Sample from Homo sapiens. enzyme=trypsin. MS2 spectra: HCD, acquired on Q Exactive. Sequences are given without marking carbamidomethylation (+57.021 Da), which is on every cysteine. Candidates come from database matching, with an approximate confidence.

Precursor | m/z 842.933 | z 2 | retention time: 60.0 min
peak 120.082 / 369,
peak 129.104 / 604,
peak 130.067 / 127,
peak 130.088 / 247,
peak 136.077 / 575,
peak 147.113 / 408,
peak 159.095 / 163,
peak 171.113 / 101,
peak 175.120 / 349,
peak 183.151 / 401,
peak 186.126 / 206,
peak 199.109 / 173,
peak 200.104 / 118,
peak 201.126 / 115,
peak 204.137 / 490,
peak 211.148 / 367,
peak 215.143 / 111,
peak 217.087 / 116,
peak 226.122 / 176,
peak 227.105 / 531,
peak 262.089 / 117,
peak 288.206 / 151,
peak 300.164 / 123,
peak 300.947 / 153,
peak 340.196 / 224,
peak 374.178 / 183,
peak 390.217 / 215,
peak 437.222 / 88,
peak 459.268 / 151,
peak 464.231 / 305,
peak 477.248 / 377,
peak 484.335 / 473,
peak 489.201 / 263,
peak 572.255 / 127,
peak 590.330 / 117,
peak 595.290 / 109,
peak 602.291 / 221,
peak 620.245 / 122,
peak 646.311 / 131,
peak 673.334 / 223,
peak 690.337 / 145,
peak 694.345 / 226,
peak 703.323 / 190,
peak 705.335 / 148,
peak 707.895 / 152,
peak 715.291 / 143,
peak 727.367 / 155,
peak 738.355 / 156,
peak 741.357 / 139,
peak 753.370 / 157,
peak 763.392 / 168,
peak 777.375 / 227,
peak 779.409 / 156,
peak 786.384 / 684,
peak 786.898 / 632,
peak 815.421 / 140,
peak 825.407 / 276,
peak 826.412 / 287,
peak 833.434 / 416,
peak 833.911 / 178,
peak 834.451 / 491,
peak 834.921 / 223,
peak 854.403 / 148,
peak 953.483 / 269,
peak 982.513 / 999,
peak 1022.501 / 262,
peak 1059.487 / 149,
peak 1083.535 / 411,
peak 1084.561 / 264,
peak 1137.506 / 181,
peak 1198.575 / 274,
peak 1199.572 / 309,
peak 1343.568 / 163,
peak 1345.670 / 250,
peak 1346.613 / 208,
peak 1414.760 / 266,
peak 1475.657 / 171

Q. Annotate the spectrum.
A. {"147.113": "y1 +K", "204.137": "y2 +G", "390.217": "y3 +W", "477.248": "y4 +S", "590.330": "y5 +L", "982.513": "y9", "1198.575": "y11 +DT", "1345.670": "y12 +F", "673.334": "y12^2+", "786.384": "y14^2+ +PE", "211.148": "b2 +LP", "602.291": "b5 +EFD", "703.323": "b6 +T", "741.357": "b13^2+", "129.104": "y1-18", "130.088": "y1-17", "186.126": "y2-18", "777.375": "y14-18^2+", "183.151": "a2", "833.911": "prec-18^2+", "489.201": "internal-PEFD", "120.082": "imm F", "159.095": "imm W", "1199.572": "y11 M+1"}

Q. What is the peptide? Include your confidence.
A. LPEFDTPGHTLSWGK [very strong, 99%]

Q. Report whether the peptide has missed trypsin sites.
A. The peptide contains none.

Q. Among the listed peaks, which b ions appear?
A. b2, b5, b6 and b13.